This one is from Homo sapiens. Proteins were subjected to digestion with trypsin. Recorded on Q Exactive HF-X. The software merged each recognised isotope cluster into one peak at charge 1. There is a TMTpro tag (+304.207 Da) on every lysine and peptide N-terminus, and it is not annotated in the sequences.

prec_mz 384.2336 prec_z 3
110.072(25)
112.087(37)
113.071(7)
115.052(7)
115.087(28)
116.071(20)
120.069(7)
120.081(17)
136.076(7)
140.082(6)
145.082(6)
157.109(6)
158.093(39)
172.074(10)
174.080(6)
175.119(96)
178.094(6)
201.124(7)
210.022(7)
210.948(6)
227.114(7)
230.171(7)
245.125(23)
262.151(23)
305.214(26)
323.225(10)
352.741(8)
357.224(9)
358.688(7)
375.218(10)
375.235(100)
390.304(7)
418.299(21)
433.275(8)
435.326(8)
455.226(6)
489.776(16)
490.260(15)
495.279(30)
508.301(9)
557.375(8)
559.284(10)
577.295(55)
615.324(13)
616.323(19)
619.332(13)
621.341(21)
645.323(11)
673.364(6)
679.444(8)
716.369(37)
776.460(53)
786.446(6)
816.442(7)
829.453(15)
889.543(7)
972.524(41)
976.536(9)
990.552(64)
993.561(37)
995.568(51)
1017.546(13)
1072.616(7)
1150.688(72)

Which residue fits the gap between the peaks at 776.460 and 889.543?
The residue matching the gap of 113.083 is leucine or isoleucine (L/I), residue mass 113.084.

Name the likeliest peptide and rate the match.
LRSDLSR
Confidence: 99%

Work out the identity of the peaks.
[(175.12, "y1"), (262.15, "y2"), (375.24, "y3"), (490.26, "y4"), (577.30, "y5"), (418.30, "b1"), (776.46, "b4"), (889.54, "b5"), (157.11, "y1-H2O"), (158.09, "y1-NH3"), (245.13, "y2-NH3"), (357.22, "y3-H2O"), (559.28, "y5-H2O"), (716.37, "y6-NH3"), (358.69, "y6-NH3++"), (557.38, "b2-NH3"), (390.30, "a1"), (1150.69, "p"), (112.09, "R-NH3 immonium"), (305.21, "cleaved tag")]

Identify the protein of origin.
Myosin-6 (MYH6, P13533), residues 1137 to 1143; number of other genes with the same peptide: 1.

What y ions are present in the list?
y1, y2, y3, y4 and y5.